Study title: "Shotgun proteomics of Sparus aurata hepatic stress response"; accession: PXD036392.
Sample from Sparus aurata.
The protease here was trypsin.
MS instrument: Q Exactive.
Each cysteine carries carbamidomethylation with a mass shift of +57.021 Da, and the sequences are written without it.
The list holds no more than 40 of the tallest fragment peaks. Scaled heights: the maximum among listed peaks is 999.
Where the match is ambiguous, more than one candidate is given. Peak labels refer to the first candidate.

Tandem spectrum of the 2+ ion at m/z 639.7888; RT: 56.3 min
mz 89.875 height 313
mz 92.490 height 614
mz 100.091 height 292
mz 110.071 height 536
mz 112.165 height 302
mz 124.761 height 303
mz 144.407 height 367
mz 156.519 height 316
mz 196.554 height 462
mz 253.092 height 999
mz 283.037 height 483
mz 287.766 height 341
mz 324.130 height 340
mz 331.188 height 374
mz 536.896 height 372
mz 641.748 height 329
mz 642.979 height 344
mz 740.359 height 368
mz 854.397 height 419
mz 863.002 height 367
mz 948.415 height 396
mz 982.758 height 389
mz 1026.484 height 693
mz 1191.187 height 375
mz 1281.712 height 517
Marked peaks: {"1026.484": "y_9", "253.092": "b_2", "110.071": "imm H"}
Possible sequences:
1. HDHQLSSDPDK (0.60)